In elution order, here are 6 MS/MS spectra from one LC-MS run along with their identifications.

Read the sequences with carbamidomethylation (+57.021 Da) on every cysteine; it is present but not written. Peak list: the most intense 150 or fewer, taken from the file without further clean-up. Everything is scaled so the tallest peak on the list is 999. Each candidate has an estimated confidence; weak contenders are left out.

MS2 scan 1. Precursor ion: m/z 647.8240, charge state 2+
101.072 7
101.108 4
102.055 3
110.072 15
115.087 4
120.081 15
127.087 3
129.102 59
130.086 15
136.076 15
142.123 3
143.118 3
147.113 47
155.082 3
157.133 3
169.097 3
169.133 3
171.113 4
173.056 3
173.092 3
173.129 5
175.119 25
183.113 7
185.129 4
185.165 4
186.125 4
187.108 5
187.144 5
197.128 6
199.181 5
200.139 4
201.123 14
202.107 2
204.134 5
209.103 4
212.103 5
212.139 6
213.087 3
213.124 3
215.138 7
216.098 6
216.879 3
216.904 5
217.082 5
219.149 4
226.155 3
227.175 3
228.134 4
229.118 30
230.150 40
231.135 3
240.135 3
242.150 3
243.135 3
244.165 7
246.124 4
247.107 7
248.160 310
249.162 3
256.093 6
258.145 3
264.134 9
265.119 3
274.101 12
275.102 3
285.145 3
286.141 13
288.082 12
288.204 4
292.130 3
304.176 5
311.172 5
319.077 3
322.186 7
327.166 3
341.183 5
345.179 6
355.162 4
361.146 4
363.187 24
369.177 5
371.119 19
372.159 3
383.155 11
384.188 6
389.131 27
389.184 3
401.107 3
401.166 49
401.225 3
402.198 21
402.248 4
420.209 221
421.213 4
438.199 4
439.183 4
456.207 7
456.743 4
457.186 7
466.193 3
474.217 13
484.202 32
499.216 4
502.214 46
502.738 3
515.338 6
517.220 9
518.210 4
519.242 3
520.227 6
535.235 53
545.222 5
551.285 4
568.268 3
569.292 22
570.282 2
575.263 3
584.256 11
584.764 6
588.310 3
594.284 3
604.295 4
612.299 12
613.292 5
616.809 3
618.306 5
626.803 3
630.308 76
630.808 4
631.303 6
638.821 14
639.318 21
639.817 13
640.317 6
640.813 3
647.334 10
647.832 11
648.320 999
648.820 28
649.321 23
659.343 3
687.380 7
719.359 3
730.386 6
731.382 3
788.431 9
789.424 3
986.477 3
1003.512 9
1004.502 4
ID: QYSQTGDLGGLR
Conf.: probable, 90%
Runners-up: -
Chemical formula: C54H87N17O20
From protein: Peroxisomal leader peptide-processing protease (Tysnd1, Q9DBA6)
Position in protein: 530-541
Species: Mus musculus
Marked peaks: 101.072 a(1); 136.076 imm Y; 175.119 y(1); 264.134 a(2); 288.204 y(2); 292.130 b(2); 361.146 b(3)-H2O; 402.248 y(4); 515.338 y(5); 638.821 p-H2O++; 639.318 p-NH3++; 639.817 p-NH3++ isotope; 640.317 p-NH3++ 2nd isotope; 640.813 p-NH3++ 3rd isotope; 687.380 y(7); 788.431 y(8); 1003.512 y(10)

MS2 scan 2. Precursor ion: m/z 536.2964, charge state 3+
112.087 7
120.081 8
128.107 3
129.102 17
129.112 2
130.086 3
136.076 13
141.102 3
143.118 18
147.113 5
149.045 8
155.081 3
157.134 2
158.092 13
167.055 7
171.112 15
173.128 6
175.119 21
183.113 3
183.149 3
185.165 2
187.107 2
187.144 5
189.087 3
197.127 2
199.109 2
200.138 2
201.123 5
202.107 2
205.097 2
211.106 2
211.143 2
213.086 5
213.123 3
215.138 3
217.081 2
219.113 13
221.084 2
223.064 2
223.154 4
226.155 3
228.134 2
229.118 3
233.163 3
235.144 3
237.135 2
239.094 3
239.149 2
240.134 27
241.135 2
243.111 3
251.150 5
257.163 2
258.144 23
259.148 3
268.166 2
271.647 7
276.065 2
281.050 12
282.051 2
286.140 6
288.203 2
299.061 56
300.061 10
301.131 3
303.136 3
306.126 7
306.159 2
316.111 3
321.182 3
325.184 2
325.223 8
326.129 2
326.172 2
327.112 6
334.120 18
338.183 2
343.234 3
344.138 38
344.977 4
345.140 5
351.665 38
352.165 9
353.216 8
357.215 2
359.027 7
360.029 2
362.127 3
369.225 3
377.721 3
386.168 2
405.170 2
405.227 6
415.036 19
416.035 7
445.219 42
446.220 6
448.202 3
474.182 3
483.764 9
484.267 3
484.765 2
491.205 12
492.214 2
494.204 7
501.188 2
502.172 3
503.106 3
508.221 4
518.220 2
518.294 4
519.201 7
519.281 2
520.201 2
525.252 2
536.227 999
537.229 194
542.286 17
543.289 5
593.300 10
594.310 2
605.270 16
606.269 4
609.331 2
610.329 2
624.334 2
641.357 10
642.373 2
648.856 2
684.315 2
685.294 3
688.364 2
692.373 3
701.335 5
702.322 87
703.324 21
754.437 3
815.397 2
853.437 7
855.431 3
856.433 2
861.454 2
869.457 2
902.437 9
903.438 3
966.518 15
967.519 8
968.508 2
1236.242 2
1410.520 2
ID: KQVEGVPDLVHVMR
Conf.: probable, 90%
Runners-up: -
Chemical formula: C70H119N21O20S
From protein: Protein phosphatase 1A (Ppm1a, P49443)
Position in protein: 322-335
Species: Mus musculus
Marked peaks: 112.087 imm R-NH3; 120.081 b(2)-H2O++; 129.112 imm R; 158.092 y(1)-NH3; 175.119 y(1); 239.149 b(2)-H2O; 240.134 b(2)-NH3; 241.135 b(2)-NH3 isotope; 257.163 b(2); 271.647 b(5)++; 306.159 y(2); 321.182 b(6)++; 377.721 y(6)++; 405.227 y(3); 483.764 b(9)++; 484.267 b(9)++ isotope; 484.765 b(9)++ 2nd isotope; 525.252 y(4)-NH3; 542.286 b(5); 543.289 b(5) isotope; 624.334 b(6)-NH3; 641.357 b(6); 754.437 y(6); 853.437 b(8); 869.457 y(7); 966.518 b(9); 967.519 b(9) isotope

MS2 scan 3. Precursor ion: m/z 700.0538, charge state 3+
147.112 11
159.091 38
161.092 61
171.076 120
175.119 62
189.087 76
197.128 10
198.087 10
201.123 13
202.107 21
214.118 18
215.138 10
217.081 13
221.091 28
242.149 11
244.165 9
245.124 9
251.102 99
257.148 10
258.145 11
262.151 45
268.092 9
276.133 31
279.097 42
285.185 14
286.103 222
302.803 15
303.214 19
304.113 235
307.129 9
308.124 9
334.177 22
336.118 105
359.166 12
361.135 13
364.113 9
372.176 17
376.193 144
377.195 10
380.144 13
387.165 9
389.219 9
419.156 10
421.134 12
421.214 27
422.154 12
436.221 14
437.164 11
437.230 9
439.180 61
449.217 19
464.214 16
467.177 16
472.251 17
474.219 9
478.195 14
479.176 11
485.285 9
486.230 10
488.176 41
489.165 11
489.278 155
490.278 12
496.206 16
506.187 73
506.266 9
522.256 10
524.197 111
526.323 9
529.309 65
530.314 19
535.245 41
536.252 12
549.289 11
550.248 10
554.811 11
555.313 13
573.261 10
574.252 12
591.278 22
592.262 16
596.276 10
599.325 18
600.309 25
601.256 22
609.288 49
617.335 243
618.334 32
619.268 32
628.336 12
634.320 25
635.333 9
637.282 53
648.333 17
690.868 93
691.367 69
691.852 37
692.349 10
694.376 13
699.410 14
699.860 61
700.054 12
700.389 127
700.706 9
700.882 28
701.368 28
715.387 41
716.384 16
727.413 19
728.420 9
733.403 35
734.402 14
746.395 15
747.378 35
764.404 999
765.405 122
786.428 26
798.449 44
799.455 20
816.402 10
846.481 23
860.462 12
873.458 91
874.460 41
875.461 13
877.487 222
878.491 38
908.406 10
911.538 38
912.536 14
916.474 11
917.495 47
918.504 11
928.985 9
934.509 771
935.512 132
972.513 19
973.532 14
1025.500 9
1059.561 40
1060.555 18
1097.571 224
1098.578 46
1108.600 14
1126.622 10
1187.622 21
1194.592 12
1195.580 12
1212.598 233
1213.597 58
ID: KLAEWVAIQSVSAWPEKR
Conf.: probable, 90%
Runners-up: -
Chemical formula: C97H152N26O26
From protein: Cytosolic non-specific dipeptidase (Cndp2, Q9D1A2)
Position in protein: 21-38
Species: Mus musculus
Marked peaks: 159.091 imm W; 175.119 y(1); 303.214 y(2); 437.230 y(7)++; 529.309 y(4); 530.314 y(4) isotope; 554.811 b(10)-H2O++; 555.313 b(10)-H2O++ isotope; 628.336 b(5); 694.376 p-NH3+++; 700.054 p+++; 715.387 y(5); 716.384 y(5) isotope; 727.413 b(6); 728.420 b(6) isotope; 786.428 y(6); 798.449 b(7); 799.455 b(7) isotope; 873.458 y(7); 874.460 y(7) isotope; 875.461 y(7) 2nd isotope; 911.538 b(8); 912.536 b(8) isotope; 928.985 y(16)++; 972.513 y(8); 1059.561 y(9); 1060.555 y(9) isotope; 1108.600 b(10)-H2O; 1126.622 b(10); 1187.622 y(10)
Probably mixed in: STDYGIFQINSR, 2+, precursor 700.84. Ions: 189.087 b(2); 262.151 y(2); 304.113 b(3); 376.193 y(3); 467.177 b(4); 489.278 y(4); 524.197 b(5); 617.335 y(5); 637.282 b(6); 764.404 y(6); 877.487 y(7); 934.509 y(8); 1025.500 b(9); 1097.571 y(9); 1212.598 y(10)

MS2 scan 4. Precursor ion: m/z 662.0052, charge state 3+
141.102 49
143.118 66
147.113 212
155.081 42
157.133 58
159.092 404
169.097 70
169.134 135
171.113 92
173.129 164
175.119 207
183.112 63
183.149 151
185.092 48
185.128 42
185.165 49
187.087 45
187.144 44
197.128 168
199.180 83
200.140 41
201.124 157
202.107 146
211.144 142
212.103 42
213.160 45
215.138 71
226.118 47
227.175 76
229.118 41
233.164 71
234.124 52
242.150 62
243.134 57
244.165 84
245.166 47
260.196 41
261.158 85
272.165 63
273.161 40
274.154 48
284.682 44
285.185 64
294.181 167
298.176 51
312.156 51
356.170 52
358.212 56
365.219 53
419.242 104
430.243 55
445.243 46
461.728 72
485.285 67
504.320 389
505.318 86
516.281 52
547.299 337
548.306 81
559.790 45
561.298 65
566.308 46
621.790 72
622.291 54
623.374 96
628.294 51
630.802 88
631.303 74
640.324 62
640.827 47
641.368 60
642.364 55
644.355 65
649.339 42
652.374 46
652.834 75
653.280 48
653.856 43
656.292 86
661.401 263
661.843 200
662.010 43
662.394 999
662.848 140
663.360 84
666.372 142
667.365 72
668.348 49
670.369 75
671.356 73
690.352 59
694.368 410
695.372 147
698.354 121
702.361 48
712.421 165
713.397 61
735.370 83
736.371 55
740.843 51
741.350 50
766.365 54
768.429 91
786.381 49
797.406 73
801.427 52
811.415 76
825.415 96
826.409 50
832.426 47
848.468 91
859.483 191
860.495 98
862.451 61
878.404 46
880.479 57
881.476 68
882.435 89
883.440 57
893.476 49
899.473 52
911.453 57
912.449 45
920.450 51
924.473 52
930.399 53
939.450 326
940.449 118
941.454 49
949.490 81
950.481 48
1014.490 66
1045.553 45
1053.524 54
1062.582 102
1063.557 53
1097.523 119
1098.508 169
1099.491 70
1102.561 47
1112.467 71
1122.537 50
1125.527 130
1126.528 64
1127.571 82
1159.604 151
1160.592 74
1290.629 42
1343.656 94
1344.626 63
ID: RYVQFMGGWFAHPIFK
Conf.: secure, 99%
Runners-up: -
Chemical formula: C98H134N24O19S
From protein: Lactase/phlorizin hydrolase (Lct, F8VPT3)
Position in protein: 1623-1638
Species: Mus musculus
Marked peaks: 147.113 y(1); 159.092 imm W; 274.154 b(4)++; 294.181 y(2); 356.170 int FAH; 358.212 int PIF; 419.242 b(3); 430.243 y(7)++; 504.320 y(4); 547.299 b(4); 548.306 b(4) isotope; 628.294 b(10)-NH3++; 641.368 y(5); 662.010 p+++; 666.372 a(5); 694.368 b(5); 695.372 b(5) isotope; 712.421 y(6); 740.843 b(12)++; 741.350 b(12)++ isotope; 825.415 b(6); 859.483 y(7); 882.435 b(7); 883.440 b(7) isotope; 911.453 a(8); 912.449 a(8) isotope; 939.450 b(8); 940.449 b(8) isotope; 941.454 b(8) 2nd isotope; 1045.553 y(8); 1125.527 b(9); 1126.528 b(9) isotope; 1159.604 y(10); 1290.629 y(11); 1343.656 b(11)

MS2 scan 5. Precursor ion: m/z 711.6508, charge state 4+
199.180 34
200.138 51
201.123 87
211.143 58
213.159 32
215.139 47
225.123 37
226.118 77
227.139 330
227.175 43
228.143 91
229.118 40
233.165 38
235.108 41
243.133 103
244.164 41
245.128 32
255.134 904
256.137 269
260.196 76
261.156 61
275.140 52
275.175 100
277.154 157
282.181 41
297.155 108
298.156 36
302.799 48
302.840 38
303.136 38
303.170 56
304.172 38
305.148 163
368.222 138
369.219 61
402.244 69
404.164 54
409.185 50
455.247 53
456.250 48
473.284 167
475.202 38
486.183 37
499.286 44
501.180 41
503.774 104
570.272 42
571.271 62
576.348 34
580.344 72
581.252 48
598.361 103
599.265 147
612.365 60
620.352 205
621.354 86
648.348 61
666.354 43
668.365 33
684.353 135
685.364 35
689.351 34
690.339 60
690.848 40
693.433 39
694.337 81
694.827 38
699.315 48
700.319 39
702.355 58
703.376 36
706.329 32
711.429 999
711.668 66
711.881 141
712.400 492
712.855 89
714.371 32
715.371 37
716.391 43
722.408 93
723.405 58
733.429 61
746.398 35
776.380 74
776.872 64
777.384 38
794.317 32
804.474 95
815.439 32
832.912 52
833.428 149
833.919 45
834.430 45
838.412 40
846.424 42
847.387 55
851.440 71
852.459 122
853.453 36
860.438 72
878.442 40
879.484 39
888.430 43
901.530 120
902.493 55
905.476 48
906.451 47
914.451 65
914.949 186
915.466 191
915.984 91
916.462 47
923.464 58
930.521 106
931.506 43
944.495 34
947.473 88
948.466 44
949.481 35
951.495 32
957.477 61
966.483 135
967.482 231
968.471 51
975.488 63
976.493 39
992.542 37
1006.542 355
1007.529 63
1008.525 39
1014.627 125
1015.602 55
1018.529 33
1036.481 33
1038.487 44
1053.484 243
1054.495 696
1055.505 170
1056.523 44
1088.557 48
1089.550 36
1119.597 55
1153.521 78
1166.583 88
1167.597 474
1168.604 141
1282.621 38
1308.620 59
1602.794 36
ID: [+42.0106]-ASTVRPSFSLGNETLKVPLALFALNR
Conf.: probable, 90%
Runners-up: -
Chemical formula: C129H211N35O37
From protein: Xaa-Pro dipeptidase (Pepd, Q11136)
Position in protein: 2-27
Species: Mus musculus
Marked peaks: 402.244 y(3); 473.284 y(4); 499.286 y(9)-NH3++; 620.352 y(5); 621.354 y(5) isotope; 733.429 y(6); 804.474 y(7); 957.477 b(9)-H2O; 975.488 b(9); 976.493 b(9) isotope; 1014.627 y(9); 1088.557 b(10); 1602.794 b(15)

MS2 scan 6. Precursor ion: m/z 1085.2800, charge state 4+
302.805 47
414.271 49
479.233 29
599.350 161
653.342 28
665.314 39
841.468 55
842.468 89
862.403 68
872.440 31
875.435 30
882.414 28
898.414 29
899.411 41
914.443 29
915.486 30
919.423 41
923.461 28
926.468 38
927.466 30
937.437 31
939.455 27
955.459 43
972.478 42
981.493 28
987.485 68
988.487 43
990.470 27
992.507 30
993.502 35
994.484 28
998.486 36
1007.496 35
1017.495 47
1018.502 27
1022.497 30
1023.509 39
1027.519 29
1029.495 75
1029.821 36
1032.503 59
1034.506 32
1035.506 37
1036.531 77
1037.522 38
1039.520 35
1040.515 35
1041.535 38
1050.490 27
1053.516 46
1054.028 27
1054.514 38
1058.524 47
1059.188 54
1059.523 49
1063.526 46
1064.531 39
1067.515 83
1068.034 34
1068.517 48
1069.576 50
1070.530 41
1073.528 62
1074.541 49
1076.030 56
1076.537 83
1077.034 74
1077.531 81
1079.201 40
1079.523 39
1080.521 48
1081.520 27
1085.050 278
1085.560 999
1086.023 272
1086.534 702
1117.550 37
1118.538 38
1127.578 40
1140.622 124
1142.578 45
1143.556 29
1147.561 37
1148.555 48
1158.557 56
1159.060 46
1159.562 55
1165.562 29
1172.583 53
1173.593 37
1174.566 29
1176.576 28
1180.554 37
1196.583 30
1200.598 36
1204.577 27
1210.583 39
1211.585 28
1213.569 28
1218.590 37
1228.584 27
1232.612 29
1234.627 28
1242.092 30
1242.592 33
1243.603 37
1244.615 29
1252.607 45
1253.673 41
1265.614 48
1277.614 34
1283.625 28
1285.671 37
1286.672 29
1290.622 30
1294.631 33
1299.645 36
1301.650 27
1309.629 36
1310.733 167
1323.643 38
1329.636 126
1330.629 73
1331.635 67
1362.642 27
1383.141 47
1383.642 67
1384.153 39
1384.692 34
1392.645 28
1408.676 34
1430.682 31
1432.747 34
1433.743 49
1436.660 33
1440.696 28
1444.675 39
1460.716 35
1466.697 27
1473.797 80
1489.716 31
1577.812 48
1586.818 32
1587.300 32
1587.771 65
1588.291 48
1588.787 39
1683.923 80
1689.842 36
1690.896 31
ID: GYYEQTGVGPLPVVLFNGMPFEKEQLDPDELETITM[+15.9949]HK
Conf.: probable, 90%
Runners-up: -
Chemical formula: C196H297N45O62S2
From protein: UDP-glucose:glycoprotein glucosyltransferase 1 (Uggt1, Q6P5E4)
Position in protein: 621-658
Species: Mus musculus
Marked peaks: 665.314 y(11)++; 875.435 y(7); 899.411 y(15)-NH3++; 1058.524 y(27)+++; 1117.550 y(9); 1147.561 y(30)+++; 1158.557 y(19)++; 1159.060 y(19)++ isotope; 1159.562 y(19)++ 2nd isotope; 1165.562 b(11); 1243.603 y(21)-H2O++; 1252.607 y(21)++; 1277.614 y(22)-CH4SO++; 1309.629 y(22)++; 1329.636 y(11); 1330.629 y(11) isotope; 1331.635 y(11) 2nd isotope; 1383.141 y(23)++; 1383.642 y(23)++ isotope; 1384.153 y(23)++ 2nd isotope; 1430.682 y(24)-H2O++; 1432.747 a(14); 1433.743 a(14) isotope; 1444.675 y(12); 1460.716 b(14); 1587.300 y(27)++

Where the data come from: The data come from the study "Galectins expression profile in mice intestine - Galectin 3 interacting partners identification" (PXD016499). Sample source (organism): Mus musculus. Sample conditions: strain: C57BL/6; material: jejunum enterocytes. Protease used: trypsin. Fragmentation technique: HCD.